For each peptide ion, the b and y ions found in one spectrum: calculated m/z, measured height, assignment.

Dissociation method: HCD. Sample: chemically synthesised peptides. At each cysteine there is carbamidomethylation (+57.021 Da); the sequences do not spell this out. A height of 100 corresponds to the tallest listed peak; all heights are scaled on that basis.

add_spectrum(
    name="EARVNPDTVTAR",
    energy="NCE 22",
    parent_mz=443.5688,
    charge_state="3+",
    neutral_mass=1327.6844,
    moz=[174.1055,175.1190,201.0870,223.6397,246.1561,274.1635,285.6534,334.1797,347.2037,357.1881,380.2034,391.6932,437.2249,442.2170,446.2722,456.2565,491.7513,542.2751,547.3198,564.8096,570.2994,600.3282,662.3468,667.3522,759.3995,782.3792,883.4268,982.4952],
    int=[2,3,1,5,10,6,4,3,97,3,52,15,3,27,58,3,2,2,100,4,61,3,12,1,7,14,10,1],
    ann=["y3²⁺","y1","b2","y4²⁺","y2","y5²⁺","b5²⁺","b6²⁺","y3","b3","y7²⁺","b7²⁺","y8²⁺","b8²⁺","y4","b4","b9²⁺","b10²⁺","y5","y10²⁺","b5","y11²⁺","y6","b6","y7","b7","b8","b9"]
)

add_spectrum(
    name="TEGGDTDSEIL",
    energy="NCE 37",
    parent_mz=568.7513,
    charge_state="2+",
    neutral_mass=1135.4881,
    moz=[132.1019,231.0975,245.1860,288.1190,460.1674,676.2421],
    int=[100,39,28,5,17,19],
    ann=["y1","b2","y2","b3","b5","b7"]
)

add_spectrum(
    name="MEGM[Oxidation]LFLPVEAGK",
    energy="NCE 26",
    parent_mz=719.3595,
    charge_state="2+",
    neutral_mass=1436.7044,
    moz=[147.1128,204.1343,261.0904,275.1714,318.1118,404.2140,465.1472,503.2824,560.8072,578.2313,589.3179,600.3351,653.8392,713.4192,725.2997,838.3838,860.4876,973.5717,1034.5049,1120.6071,1177.6285,1234.5846,1306.6711],
    int=[2,13,25,13,16,13,29,1,5,11,6,100,4,62,10,15,85,51,3,6,32,2,3],
    ann=["y1","y2","b2","y3","b3","y4","b4","y5","y10²⁺","b5","y11²⁺","y6","y12²⁺","y7","b6","b7","y8","y9","b9","y10","y11","b11","y12"]
)

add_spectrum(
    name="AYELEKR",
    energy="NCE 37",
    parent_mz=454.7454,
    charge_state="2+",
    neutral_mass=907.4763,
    moz=[175.1190,235.1077,303.2139,364.1503,419.2269,432.2565,545.3406,674.3832],
    int=[70,30,45,6,10,11,57,100],
    ann=["y1","b2","y2","b3","y6²⁺","y3","y4","y5"]
)

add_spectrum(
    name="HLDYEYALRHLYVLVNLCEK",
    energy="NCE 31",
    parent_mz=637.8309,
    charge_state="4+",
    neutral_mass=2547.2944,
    moz=[147.1128,251.1503,276.1554,366.1772,381.6944,433.5474,436.1860,438.2364,471.2421,525.5966,529.2405,549.2701,558.6193,581.2880,596.3140,649.8174,658.2831,663.3130,667.3511,705.0458,706.3595,762.3815,772.4243,787.8912,821.3464,837.4254,864.4849,875.4655,892.3835,893.9674,943.5016,946.0165,974.5339,1137.5973,1161.5687,1298.6277],
    int=[4,26,4,7,4,9,30,1,23,43,6,36,23,15,6,95,13,81,1,1,100,79,1,99,5,72,5,57,1,16,1,2,20,4,8,1],
    ann=["y1","b2","y2","b3","y6²⁺","b10³⁺","y3","y7²⁺","b11³⁺","b12³⁺","b4","y4","b13³⁺","b9²⁺","b14³⁺","b10²⁺","b5","y5","b16³⁺","b17³⁺","b11²⁺","y6","y12²⁺","b12²⁺","b6","b13²⁺","y14²⁺","y7","b7","b14²⁺","b15²⁺","y15²⁺","y8","y9","b9","b10"]
)

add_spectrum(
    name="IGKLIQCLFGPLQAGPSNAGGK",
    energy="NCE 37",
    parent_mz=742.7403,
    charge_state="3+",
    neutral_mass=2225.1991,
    moz=[147.1128,171.1128,204.1343,261.1557,299.2078,315.6639,332.1928,344.1747,407.2362,412.2918,446.2358,525.3759,533.2678,630.3206,653.4344,687.3420,758.3792,813.4651,886.4377,926.5492,999.5218,1073.6176,1096.5746,1130.6390,1153.5961],
    int=[14,3,13,34,17,10,32,4,8,31,19,17,17,59,12,100,85,19,20,11,13,6,9,18,12],
    ann=["y1","b2","y2","y3","b3","y7²⁺","y4","y8²⁺","b7²⁺","b4","y5","b5","y6","y7","b6","y8","y9","b7","y10","b8","y11","b9","y12","b10","y13"]
)

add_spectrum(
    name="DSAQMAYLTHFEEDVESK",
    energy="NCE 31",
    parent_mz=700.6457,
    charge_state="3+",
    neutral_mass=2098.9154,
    moz=[147.1128,203.0663,234.1448,274.1034,363.1874,402.1619,462.2558,560.2513,577.2828,610.7751,667.3171,706.3254,748.8488,784.3674,835.3680,849.8876,949.4355,982.4364,992.9515,1119.4952,1220.5430,1333.6271],
    int=[61,59,100,18,25,15,33,47,7,27,37,17,47,75,27,78,9,56,7,45,50,19],
    ann=["y1","b2","y2","b3","y3","b4","y4","y9²⁺","y5","y10²⁺","y11²⁺","y6","y12²⁺","y13²⁺","y7","y14²⁺","y16²⁺","y8","y17²⁺","y9","y10","y11"]
)

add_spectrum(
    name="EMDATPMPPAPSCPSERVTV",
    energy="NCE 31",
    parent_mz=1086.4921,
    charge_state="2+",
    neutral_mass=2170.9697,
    moz=[376.1173,447.1544,474.3035,548.2021,645.2549,650.3217,698.8481,776.2953,787.4308,812.8947,863.4186,947.4615,1041.4380,1131.5463,1202.5834,1299.6361,1396.6890,1624.7822],
    int=[3,3,2,8,4,2,100,5,9,9,4,1,2,24,2,9,37,13],
    ann=["b3","b4","y4","b5","b6","y12²⁺","y13²⁺","b7","y7","y15²⁺","y16²⁺","y8","b10","y10","y11","y12","y13","y15"]
)

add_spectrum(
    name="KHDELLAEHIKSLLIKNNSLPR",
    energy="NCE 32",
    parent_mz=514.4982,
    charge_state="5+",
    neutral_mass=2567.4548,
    moz=[136.5895,175.1190,191.0977,255.6190,266.1612,272.1717,312.1610,368.7030,385.2558,404.2216,414.7379,461.6208,468.7429,471.2800,472.2878,510.2307,527.8220,537.2723,543.3104,545.0018,584.3641,586.3307,588.0160,593.8144,611.6950,623.3148,627.8801,649.3897,687.0844,691.9276,700.3737,701.3779,736.3988,748.4696,816.9990,828.4686,936.4785],
    int=[2,49,6,9,14,88,25,10,24,4,49,3,3,24,37,27,25,9,7,42,8,31,20,7,100,47,28,58,8,29,71,29,8,15,4,30,5],
    ann=["y2²⁺","y1","b3²⁺","b4²⁺","b2","y2","b5²⁺","b6²⁺","y3","b7²⁺","y7²⁺","y12³⁺","b8²⁺","y8²⁺","y4","b4","y9²⁺","b9²⁺","b14³⁺","y14³⁺","y10²⁺","y5","y15³⁺","b10²⁺","y16³⁺","b5","y11²⁺","y17³⁺","y18³⁺","y12²⁺","y6","b12²⁺","b6","y13²⁺","y14²⁺","y7","b8"]
)